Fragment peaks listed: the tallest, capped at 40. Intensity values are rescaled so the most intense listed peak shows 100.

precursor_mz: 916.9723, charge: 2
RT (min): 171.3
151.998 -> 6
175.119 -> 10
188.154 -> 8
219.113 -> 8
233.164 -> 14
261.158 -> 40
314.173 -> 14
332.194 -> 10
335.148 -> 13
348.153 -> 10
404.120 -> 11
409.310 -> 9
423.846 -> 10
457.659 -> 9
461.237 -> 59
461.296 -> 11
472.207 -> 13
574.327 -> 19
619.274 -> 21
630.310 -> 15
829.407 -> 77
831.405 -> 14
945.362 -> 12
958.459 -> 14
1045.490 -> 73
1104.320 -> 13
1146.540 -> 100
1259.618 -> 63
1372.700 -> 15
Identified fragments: y1 = 175.119; internal FA = 219.113; a2 = 233.164; b2 = 261.158; b3 = 332.194; y2 = 335.148; internal FAE = 348.153; b4 = 461.237; y3 = 472.207; b5 = 574.327; y4 = 619.274; y10²⁺ = 630.310; y6 = 829.407; y7 = 958.459; y8 = 1045.490; y9 = 1146.540; y10 = 1259.618; y11 = 1372.700
Proposed peptides: {"IFAELLTSEPIFHC[Carbamidomethyl]R": 0.99}
Elemental formula: C84H129N21O23S; Calculated monoisotopic mass: 1831.9291 Da; Mass error: +0.5 ppm; Explained intensity: 83%; Neutral mass: 1831.930 Da

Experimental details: Organism: Homo sapiens. Experimental condition: strain: K562; treatment: none (nuclear proteome); extract: nuclear extract, FASP digest; method: label-free, SAX fractionation; fraction: SAX pH 5. Fragmentation type: HCD.